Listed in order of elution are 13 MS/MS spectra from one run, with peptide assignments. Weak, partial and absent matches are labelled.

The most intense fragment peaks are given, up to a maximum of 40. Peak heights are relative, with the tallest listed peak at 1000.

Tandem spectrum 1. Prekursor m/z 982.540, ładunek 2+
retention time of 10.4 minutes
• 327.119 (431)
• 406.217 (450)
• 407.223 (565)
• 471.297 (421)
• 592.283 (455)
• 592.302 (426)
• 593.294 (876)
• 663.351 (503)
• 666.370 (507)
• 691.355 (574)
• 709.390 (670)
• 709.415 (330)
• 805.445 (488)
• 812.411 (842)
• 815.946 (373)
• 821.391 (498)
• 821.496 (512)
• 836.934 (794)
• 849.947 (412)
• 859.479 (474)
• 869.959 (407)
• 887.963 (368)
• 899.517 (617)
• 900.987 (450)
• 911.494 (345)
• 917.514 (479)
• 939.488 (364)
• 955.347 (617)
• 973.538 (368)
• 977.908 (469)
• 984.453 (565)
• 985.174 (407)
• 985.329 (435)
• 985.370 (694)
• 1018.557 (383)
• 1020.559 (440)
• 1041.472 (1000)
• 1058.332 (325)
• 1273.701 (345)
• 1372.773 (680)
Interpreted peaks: 406.217 is y4+ | 592.283 is y6+ +GE | 691.355 is y7+ +V | 917.514 is y9+ +LL | 1018.557 is y10+ +T | 812.411 is y15++ | 1273.701 is b11+ | 1372.773 is b12+ +V | 899.517 is y9-H2O+ | 849.947 is b16-H2O++ | 900.987 is b17-NH3++ | 973.538 is precursor-H2O++
Peptide candidates:
1. KVLEHTTHTLLVGESATK	tentative, 60%
2. anything else	tentative, 40%

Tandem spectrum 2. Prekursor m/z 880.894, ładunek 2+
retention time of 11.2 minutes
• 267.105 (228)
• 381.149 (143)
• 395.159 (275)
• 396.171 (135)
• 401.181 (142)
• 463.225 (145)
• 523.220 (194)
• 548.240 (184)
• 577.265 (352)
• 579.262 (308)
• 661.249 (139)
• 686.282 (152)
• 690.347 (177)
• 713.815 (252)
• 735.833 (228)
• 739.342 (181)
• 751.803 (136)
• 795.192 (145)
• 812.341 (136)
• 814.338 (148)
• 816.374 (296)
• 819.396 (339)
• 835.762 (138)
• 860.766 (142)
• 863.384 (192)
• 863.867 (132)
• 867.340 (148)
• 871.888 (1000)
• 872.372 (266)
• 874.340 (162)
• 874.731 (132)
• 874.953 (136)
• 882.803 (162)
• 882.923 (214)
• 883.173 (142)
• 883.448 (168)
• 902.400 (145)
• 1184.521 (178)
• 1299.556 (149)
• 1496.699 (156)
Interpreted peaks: 463.225 is y4+ | 577.265 is y5+ +N | 690.347 is y6+ +L | 819.396 is y7+ +E | 816.374 is y13++ | 267.105 is b2+ +EH | 395.159 is b3+ +Q | 523.220 is b4+ +Q | 686.282 is b5+ +Y | 814.338 is b6+ +Q | 1184.521 is b9+ +QEL | 713.815 is b11++ +NQ | 871.888 is precursor-H2O++ | 548.240 is internal-QQYQ
Peptide candidates:
1. EHQQYQQELNQMGK	firm, 99%
Molecular formula: C73H113N23O26S

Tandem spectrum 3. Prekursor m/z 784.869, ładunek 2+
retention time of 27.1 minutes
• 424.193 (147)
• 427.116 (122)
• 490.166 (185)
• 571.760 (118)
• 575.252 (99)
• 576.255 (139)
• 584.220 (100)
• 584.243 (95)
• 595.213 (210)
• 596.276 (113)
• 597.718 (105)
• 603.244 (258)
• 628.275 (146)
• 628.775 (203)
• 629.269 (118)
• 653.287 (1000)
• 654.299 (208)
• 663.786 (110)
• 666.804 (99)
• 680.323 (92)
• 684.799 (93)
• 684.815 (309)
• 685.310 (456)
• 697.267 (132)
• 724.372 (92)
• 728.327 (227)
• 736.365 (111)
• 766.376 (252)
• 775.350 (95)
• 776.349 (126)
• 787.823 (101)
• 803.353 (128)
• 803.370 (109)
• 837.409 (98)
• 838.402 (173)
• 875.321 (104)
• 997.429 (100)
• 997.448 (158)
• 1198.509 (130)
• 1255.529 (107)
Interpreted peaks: 596.276 is y6+ | 653.287 is y7+ +G | 766.376 is y8+ +I | 837.409 is y9+ +A | 997.448 is y10+ +C(cam) | 1198.509 is y13+ +GGS | 1255.529 is y14+ +G | 628.275 is y14++ | 684.815 is y15++ +I | 728.327 is y16++ +S | 803.370 is b9+ | 776.349 is precursor-NH3++ | 628.775 is y14++ iso1
Peptide candidates:
1. ISIGGGSC(cam)AIGGGYGSR	firm, 99%
Molecular formula: C64H105N21O23S

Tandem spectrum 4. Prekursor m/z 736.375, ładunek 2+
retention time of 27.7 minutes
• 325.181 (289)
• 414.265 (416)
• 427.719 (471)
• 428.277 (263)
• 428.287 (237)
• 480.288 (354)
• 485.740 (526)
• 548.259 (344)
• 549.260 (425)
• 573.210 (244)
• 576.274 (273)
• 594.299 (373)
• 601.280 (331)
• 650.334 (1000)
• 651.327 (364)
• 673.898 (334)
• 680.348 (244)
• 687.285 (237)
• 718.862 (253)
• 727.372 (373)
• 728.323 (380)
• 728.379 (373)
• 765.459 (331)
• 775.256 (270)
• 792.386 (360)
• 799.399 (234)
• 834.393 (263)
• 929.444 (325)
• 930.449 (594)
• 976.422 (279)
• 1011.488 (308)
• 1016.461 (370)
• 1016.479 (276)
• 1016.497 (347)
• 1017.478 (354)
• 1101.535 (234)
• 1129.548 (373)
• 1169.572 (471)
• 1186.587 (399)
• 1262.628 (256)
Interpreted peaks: 548.259 is y6+ | 792.386 is y8+ +IM | 929.444 is y9+ +H | 1016.479 is y10+ +S | 1129.548 is y11+ +L | 1186.587 is y12+ +G | 650.334 is y13++ +I | 1169.572 is y12-NH3+ | 325.181 is b4-H2O+ | 727.372 is precursor-H2O++
Peptide candidates:
1. TAIGLSHIMSAGDAK	firm, 99%
Molecular formula: C62H106N18O21S

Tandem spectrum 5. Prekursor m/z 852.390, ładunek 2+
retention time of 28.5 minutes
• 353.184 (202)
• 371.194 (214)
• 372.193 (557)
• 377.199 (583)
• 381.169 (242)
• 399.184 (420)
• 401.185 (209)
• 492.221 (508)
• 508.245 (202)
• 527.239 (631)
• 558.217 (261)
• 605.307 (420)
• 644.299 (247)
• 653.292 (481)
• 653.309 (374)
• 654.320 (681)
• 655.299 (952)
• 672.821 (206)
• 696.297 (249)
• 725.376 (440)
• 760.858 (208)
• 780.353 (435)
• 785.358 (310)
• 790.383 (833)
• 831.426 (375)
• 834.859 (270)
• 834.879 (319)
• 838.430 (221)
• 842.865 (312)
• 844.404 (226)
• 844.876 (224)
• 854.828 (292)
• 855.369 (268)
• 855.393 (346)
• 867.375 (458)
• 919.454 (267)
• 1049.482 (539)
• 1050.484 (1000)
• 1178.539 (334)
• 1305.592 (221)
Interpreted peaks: 377.199 is y3+ +TEK | 492.221 is y4+ +D | 605.307 is y5+ +I | 790.383 is y7+ +NA | 1049.482 is y9+ +MQ | 1305.592 is y11+ +QQ | 653.309 is y11++ | 399.184 is b4+ | 527.239 is b5+ +Q | 655.299 is b6+ +Q | 644.299 is y11-H2O++ | 381.169 is b4-H2O+
Peptide candidates:
1. (pyro)-QSSIQQMQNAIDTEK	firm, 99%
Molecular formula: C69H114N20O28S

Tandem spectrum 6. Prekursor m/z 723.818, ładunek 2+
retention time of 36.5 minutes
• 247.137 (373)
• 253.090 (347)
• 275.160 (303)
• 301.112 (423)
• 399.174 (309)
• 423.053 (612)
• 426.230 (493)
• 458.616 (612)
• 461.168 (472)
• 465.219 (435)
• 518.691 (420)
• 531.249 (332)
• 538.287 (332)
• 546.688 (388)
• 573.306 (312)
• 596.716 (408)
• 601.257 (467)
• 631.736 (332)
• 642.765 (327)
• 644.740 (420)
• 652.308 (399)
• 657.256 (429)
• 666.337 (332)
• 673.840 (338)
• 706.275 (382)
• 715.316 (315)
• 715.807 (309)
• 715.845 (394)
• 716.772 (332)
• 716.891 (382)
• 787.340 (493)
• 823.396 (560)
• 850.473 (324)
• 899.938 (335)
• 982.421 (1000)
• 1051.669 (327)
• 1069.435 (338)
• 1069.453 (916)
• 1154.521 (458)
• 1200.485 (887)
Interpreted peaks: 982.421 is y8+ | 1069.453 is y9+ +S | 1200.485 is y10+ +M | 465.219 is b4+ | 715.316 is precursor-NH3++
Peptide candidates:
1. VFMSC(cam)SSDWTVK	good, 90%
Molecular formula: C63H95N15O20S2

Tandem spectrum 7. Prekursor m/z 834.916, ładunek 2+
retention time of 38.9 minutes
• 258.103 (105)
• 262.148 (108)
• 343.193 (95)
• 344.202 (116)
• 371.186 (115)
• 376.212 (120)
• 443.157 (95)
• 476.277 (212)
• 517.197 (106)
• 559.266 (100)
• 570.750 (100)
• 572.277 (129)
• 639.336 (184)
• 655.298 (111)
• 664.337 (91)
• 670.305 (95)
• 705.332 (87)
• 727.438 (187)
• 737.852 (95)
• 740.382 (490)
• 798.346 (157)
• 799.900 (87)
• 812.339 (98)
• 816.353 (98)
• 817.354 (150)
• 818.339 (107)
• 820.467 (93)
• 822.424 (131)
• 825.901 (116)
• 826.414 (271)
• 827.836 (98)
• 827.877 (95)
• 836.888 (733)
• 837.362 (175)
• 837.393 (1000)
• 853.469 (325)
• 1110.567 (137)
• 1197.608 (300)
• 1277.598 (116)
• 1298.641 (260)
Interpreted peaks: 262.148 is y2+ +SR | 476.277 is y4+ +TL | 639.336 is y5+ +Y | 740.382 is y6+ +T | 853.469 is y7+ +I | 1110.567 is y9+ +EQ | 1197.608 is y10+ +S | 1298.641 is y11+ +T | 258.103 is b3+ +AEG | 371.186 is b4+ +I | 559.266 is b6+ +TS | 816.353 is b8+ +EQ | 670.305 is b7-H2O+ | 798.346 is b8-H2O+ | 343.193 is a4+ | 825.901 is precursor-H2O++
Peptide candidates:
1. AEGITSEQITYTLSR	firm, 99%
Molecular formula: C71H117N19O27

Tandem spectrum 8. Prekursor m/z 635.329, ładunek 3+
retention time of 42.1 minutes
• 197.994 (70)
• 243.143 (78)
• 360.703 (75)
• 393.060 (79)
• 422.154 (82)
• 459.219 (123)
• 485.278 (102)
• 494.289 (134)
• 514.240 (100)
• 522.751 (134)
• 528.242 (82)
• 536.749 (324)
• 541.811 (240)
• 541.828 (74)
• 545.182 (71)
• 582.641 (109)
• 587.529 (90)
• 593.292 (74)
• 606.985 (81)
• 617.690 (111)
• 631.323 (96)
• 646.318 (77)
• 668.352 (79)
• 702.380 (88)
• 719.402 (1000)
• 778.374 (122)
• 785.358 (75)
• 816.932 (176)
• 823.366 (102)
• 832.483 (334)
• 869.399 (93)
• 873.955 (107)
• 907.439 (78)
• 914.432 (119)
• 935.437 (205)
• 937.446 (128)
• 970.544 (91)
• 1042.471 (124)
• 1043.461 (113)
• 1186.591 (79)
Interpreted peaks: 494.289 is y4+ | 719.402 is y6+ +PQ | 832.483 is y7+ +L | 485.278 is y8++ +H | 541.811 is y9++ +I | 582.641 is y14+++ | 935.437 is b8+ | 536.749 is b9++ +H | 593.292 is b10++ +L | 702.380 is y6-NH3+ | 459.219 is b8-H2O++ | 528.242 is b9-NH3++ | 907.439 is a8+ | 243.143 is internal-NK | 422.154 is internal-YEE
Peptide candidates:
1. SANKYEEIHLPQFSLK	good, 90%
Molecular formula: C87H134N22O26

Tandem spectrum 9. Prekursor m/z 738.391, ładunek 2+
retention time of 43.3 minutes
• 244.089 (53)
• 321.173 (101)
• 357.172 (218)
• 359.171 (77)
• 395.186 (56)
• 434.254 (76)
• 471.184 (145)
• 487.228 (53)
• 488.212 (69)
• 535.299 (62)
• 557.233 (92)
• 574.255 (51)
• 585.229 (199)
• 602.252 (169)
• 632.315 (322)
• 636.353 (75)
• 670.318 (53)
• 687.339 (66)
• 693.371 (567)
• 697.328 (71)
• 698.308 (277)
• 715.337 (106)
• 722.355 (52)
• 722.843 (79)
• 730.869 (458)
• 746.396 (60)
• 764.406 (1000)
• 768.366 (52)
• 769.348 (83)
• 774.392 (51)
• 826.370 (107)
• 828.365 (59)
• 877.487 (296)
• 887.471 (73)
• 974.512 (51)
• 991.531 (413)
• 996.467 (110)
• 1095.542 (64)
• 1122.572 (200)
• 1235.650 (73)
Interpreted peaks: 769.348 is y6+ | 826.370 is y7+ +G | 996.467 is y9+ +GI | 1095.542 is y10+ +V | 632.315 is y12++ +PA
Peptide candidates:
1. VLPAVGIGC(cam)VAYEK	good, 90%
Molecular formula: C67H110N16O19S

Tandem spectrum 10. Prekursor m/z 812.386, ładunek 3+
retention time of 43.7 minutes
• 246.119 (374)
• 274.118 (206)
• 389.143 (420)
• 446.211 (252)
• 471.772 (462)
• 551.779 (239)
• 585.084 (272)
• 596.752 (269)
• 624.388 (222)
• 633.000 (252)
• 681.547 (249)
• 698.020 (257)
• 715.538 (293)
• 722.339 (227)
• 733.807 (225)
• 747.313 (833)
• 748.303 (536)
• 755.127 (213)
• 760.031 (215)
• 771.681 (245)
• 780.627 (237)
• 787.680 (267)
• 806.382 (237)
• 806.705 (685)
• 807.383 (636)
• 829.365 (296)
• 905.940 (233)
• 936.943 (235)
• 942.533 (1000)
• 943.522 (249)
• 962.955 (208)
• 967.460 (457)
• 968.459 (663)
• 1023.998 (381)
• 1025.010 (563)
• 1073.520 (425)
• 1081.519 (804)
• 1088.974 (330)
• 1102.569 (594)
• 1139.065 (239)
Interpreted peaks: 942.533 is y8+ | 471.772 is y8++ | 1102.569 is y9+ +C(cam) | 551.779 is y9++ | 967.460 is y16++ | 1023.998 is y17++ +L | 274.118 is b2+ +C(cam)L | 389.143 is b3+ +D | 1081.519 is b9+ | 747.313 is b12++ +DHC(cam) | 246.119 is a2+ | 806.382 is precursor-H2O+++ | 806.705 is precursor-NH3+++
Peptide candidates:
1. C(cam)LDLSQNHLDHC(cam)PLQIC(cam)ALK	good, 90%
Molecular formula: C102H167N31O32S3

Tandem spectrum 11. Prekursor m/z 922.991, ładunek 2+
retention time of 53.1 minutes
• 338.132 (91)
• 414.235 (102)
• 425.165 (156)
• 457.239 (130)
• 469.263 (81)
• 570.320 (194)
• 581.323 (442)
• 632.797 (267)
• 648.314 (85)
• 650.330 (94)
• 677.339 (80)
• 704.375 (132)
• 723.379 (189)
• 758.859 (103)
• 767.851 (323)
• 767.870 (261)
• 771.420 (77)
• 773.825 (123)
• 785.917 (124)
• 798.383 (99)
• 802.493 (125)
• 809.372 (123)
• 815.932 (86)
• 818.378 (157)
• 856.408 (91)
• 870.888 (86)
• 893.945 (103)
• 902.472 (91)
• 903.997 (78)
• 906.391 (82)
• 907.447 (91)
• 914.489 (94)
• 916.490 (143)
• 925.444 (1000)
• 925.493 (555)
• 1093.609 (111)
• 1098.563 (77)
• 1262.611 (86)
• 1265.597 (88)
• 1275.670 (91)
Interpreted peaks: 723.379 is y6+ | 581.323 is y10++ | 1275.670 is y11+ +N | 457.239 is b4+ | 570.320 is b5+ +I | 914.489 is precursor-NH3++
Peptide candidates:
1. QSQIINPELVGLYSQR	good, 90%
Molecular formula: C81H133N23O26

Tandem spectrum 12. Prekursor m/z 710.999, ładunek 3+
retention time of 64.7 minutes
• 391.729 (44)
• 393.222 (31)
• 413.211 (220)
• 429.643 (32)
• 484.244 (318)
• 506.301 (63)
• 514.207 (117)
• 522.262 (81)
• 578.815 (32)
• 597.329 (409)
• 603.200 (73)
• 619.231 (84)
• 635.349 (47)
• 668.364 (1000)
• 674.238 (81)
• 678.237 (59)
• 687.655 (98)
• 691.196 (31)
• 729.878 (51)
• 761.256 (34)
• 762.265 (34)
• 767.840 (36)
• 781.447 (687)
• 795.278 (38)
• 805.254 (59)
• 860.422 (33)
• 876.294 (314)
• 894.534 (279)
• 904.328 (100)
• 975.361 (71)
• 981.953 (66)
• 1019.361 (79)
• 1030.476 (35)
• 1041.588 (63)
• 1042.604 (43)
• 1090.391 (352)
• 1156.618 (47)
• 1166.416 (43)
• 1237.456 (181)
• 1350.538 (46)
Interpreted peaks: 413.211 is y3+ +HEK | 484.244 is y4+ +A | 597.329 is y5+ +L | 668.364 is y6+ +A | 781.447 is y7+ +I | 894.534 is y8+ +L | 1041.588 is y9+ +F | 1156.618 is y10+ +D | 578.815 is y10++ | 981.953 is y17++ | 1030.476 is y18++ +P | 514.207 is b5+ | 674.238 is b6+ +C(cam) | 876.294 is b8+ +SD | 975.361 is b9+ +V | 1090.391 is b10+ +D | 1237.456 is b11+ +F | 1350.538 is b12+ +L | 393.222 is internal-ALAH | 603.200 is internal-PEDTC(cam)
Peptide candidates:
1. APEDTC(cam)SDVDFLIALAHEK	firm, 99%
Molecular formula: C92H143N23O33S

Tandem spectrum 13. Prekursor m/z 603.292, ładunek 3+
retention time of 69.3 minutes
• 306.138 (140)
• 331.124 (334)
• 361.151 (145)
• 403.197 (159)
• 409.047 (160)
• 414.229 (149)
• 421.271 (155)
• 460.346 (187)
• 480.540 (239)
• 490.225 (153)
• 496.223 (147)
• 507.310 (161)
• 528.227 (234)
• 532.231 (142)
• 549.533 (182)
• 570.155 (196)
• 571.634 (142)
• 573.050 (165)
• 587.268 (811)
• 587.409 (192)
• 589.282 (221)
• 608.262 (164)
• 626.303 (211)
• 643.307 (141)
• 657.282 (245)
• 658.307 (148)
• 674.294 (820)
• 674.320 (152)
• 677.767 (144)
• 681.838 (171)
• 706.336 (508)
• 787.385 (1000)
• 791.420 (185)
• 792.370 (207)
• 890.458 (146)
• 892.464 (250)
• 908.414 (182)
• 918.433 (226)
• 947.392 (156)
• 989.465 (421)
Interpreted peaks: 490.225 is y4+ | 587.268 is y5+ +P | 674.320 is y6+ +S | 787.385 is y7+ +L | 918.433 is y8+ +M | 989.465 is y9+ +A | 706.336 is b6+ | 890.458 is b8+ +LA | 657.282 is y6-NH3+ | 331.124 is internal-TND | 403.197 is internal-AMLS
Peptide candidates:
1. VYTNDILAMLSPEGER	good, 90%
Molecular formula: C78H126N20O27S

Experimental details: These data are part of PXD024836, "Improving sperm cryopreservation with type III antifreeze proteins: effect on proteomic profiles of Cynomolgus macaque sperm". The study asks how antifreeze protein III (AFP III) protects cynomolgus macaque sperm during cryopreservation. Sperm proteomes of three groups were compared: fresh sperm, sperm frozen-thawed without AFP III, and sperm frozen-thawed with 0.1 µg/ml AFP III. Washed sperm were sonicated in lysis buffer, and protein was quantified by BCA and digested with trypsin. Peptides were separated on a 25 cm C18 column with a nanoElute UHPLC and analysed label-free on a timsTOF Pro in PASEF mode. Sample conditions: organism: Macaca fascicularis; material: sperm. The digesting enzyme was trypsin. The instrument was timsTOF Pro.